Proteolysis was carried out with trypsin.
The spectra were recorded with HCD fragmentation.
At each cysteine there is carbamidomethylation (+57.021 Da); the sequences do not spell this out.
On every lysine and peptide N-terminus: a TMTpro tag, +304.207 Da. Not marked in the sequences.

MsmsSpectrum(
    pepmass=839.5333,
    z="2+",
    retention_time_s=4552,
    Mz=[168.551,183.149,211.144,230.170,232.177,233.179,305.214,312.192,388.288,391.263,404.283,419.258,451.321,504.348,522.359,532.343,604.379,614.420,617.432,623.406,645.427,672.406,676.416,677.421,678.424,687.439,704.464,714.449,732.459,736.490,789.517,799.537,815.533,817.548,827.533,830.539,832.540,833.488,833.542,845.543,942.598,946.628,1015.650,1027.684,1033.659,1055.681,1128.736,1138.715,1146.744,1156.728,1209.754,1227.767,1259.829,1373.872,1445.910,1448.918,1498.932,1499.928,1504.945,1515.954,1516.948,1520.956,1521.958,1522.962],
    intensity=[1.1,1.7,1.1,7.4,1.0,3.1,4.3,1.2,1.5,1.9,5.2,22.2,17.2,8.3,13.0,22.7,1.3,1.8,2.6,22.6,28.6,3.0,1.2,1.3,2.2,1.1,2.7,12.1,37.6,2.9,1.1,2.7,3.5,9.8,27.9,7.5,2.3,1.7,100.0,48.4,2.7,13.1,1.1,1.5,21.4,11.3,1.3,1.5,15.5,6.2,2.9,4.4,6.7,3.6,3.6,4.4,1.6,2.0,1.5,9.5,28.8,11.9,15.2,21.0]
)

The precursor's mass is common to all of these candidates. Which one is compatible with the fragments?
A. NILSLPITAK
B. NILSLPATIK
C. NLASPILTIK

(A)
The counts of b and y ions that match are 18 for A, 14 for B and 6 for C.

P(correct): 90%
Peak assignments:
mz,ion
183.15,int LP-CO
211.14,int LP
305.21,intact tag
312.19,int PIT
391.26,a1
419.26,b1
451.32,y1
504.35,a2
522.36,y2
532.34,b2
617.43,a3
623.41,y3
645.43,b3
704.46,a4
714.45,b4-H2O
732.46,b4
736.49,y4
815.53,y5-H2O
817.55,a5
827.53,b5-H2O
830.54,prec-H2O++
833.54,y5
845.54,b5
942.60,b6
946.63,y6
1015.65,y7-H2O
1027.68,a7
1033.66,y7
1055.68,b7
1128.74,y8-H2O
1138.72,b8-H2O
1146.74,y8
1156.73,b8
1209.75,b9-H2O
1227.77,b9
1259.83,y9